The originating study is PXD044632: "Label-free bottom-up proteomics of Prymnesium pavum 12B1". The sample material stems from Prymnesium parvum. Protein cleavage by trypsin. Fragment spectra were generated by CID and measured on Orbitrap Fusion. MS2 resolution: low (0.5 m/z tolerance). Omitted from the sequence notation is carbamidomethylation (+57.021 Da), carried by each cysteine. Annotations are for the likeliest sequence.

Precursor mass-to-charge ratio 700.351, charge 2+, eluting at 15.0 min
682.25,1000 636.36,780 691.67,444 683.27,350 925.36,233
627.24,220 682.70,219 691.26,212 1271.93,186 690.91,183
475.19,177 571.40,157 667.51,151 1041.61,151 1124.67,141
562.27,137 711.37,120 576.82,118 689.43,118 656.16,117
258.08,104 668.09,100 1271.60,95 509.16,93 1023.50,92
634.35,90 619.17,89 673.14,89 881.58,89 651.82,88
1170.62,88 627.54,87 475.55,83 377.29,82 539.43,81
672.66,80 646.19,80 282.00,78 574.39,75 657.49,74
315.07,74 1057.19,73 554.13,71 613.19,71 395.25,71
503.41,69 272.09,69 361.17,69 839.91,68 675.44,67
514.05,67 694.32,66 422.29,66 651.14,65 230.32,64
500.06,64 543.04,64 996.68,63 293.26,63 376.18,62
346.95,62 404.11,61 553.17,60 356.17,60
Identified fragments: 404.11 is y4+, 475.19 is y5+, 574.39 is y6+, 711.37 is y7+, 356.17 is y7++, 881.58 is y9+, 1041.61 is y10+, 1170.62 is y11+, 1271.60 is y12+, 636.36 is y12++, 230.32 is b2+, 689.43 is b6+, 925.36 is b8+, 996.68 is b9+, 1124.67 is b11+, 694.32 is y7-NH3+, 1023.50 is y10-H2O+, 627.54 is b12++ or y12-H2O++, 691.67 is precursor-H2O++
First choice: KTECGIHVAGAEK
ID confidence: very high, 99%
Modifications: only the fixed ones | Molecular formula: C58H98N18O20S | Calculated monoisotopic mass: 1398.6925 Da | Intensity explained: 35% | Backbone bonds with an ion: 9 of 12 | Source protein: Thioredoxin domain-containing protein (AB1Y20_000819, A0AB34K6I6) | Position in protein: 318-330 | Protein's organism: Prymnesium parvum | Neutral mass: 1398.687 Da | Order not fixed by the main ion series: G5-I6, G10-A11, E12-K13